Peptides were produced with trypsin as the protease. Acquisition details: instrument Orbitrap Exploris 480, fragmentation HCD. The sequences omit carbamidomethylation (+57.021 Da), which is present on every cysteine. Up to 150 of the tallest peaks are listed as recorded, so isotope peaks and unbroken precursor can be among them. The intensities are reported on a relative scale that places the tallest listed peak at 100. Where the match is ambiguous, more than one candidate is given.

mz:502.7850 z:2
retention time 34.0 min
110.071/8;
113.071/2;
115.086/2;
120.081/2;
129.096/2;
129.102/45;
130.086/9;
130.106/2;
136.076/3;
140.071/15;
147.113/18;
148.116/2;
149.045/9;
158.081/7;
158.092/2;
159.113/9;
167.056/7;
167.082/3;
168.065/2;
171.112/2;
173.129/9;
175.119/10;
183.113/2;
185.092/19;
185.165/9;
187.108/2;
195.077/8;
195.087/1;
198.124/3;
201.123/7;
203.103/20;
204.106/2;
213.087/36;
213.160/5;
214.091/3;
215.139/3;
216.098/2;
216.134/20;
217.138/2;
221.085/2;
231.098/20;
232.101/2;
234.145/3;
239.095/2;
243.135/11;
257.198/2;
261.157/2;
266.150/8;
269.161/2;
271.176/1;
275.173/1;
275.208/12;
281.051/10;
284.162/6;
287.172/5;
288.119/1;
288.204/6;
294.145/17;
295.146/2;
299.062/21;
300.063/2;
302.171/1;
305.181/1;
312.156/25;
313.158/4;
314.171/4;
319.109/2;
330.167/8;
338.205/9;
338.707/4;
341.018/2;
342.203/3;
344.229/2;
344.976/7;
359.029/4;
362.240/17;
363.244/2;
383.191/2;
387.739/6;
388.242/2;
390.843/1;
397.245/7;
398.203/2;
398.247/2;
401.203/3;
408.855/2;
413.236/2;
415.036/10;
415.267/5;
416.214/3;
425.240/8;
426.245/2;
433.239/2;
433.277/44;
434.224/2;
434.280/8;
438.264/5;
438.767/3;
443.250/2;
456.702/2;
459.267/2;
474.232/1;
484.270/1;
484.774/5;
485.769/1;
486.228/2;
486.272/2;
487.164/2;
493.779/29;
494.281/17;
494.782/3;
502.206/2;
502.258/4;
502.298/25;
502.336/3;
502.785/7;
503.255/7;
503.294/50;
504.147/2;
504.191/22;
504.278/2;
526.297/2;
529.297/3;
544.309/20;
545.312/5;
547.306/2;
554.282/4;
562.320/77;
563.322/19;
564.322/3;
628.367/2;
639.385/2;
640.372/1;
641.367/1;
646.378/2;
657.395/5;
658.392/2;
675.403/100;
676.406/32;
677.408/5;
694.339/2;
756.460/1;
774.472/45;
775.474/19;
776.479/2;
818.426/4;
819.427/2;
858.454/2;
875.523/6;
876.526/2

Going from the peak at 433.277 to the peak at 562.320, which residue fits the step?
Observed 129.043, residue mass 129.043, matched to glutamate (E).

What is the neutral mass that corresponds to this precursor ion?
The calculation (m/z − 1.00728) × 2 returns 1003.555 Da.

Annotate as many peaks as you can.
147.113 -> y1 +K, 275.208 -> y2 +K, 362.240 -> y3 +S, 433.277 -> y4 +A, 562.320 -> y5 +E, 675.403 -> y6 +L, 338.205 -> y6(2+), 774.472 -> y7 +V, 387.739 -> y7(2+), 875.523 -> y8 +T, 438.264 -> y8(2+), 231.098 -> b2 +ET, 330.167 -> b3 +V, 443.250 -> b4 +L, 858.454 -> b8, 129.102 -> y1-H2O, 130.086 -> y1-NH3, 257.198 -> y2-H2O, 344.229 -> y3-H2O, 415.267 -> y4-H2O, 544.309 -> y5-H2O, 657.395 -> y6-H2O, 756.460 -> y7-H2O, 213.087 -> b2-H2O, 312.156 -> b3-H2O, 425.240 -> b4-H2O, 554.282 -> b5-H2O, 203.103 -> a2, 302.171 -> a3, 493.779 -> p-H2O(2+), 502.785 -> p(2+), 173.129 -> int TV-CO, 183.113 -> int TV-H2O, 185.165 -> int VL-CO, 198.124 -> int SK-H2O, 201.123 -> int TV, 213.160 -> int VL, 215.139 -> int LE-CO, 216.134 -> int SK, 243.135 -> int LE, 269.161 -> int ASK-H2O, 287.172 -> int ASK, 288.119 -> int EAS, 314.171 -> int LEA, 342.203 -> int VLE, 401.203 -> int LEAS, 416.214 -> int EASK, 130.106 -> y1-H2O 13C, 148.116 -> y1 13C, 204.106 -> a2 13C, 214.091 -> b2-H2O 13C, 217.138 -> int SK 13C, 232.101 -> b2 13C, 313.158 -> b3-H2O 13C, 338.707 -> y6(2+) 13C, 363.244 -> y3 13C, 388.242 -> y7(2+) 13C, 426.245 -> b4-H2O 13C, 434.280 -> y4 13C, 438.767 -> y8(2+) 13C, 494.281 -> p-H2O(2+) 13C, 494.782 -> p-H2O(2+) 13C2, 545.312 -> y5-H2O 13C, 563.322 -> y5 13C, 564.322 -> y5 13C2, 658.392 -> y6-H2O 13C, 676.406 -> y6 13C, 677.408 -> y6 13C2, 775.474 -> y7 13C, 776.479 -> y7 13C2, 876.526 -> y8 13C

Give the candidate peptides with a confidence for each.
1. ETVLEASKK	99%

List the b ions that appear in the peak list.
b2, b3, b4 and b8.

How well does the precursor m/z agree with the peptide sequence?
Calculated m/z 502.7848 implies an error of +0.5 ppm.